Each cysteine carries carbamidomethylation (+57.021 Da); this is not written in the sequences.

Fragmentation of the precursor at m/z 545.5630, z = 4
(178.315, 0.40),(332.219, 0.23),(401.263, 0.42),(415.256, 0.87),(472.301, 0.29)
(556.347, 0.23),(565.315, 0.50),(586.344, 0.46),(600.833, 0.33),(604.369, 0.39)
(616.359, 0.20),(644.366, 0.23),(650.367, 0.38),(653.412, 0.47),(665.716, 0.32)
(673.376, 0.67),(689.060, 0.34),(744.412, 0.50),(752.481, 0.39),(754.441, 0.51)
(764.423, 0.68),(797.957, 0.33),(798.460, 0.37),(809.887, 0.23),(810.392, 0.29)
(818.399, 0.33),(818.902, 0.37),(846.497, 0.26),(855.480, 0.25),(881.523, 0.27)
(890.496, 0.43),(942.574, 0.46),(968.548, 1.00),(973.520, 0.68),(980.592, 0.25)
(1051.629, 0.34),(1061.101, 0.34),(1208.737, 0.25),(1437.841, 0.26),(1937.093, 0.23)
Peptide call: QVRANSAGATRAVEVLPKAGAL (confident)
Elemental formula: C93H163N31O29; Monoisotopic mass: 2178.2233 Da; Matched intensity: 70%; Bonds covered: 15 of 21; From protein: Gelsolin (GSN, P06396); Protein's organism: Homo sapiens
Peak annotations: 401.263 c3, 472.301 c4, 556.347 y6, 565.315 c11^2+, 586.344 c5, 600.833 c12^2+, 604.369 z12^2+, 650.367 c13^2+, 653.412 z7, 673.376 c6, 689.060 c21^3+, 744.412 c7, 752.481 z8, 754.441 z16^2+, 764.423 c15^2+, 797.957 z17^2+, 798.460 z17^2+ isotope, 881.523 z9, 890.496 z19^2+, 968.548 z20^2+, 973.520 c10, 980.592 z10, 1051.629 z11, 1208.737 z12+H, 1437.841 z15+H, 1937.093 c19

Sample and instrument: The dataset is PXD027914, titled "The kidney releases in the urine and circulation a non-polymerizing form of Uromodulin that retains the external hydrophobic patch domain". The sample was sourced from Homo sapiens. Experimental condition: method: Orbitrap Fusion Lumos, chymotrypsin digest, EThcD. The digest was prepared with chymotrypsin. Dissociation method: EThcD.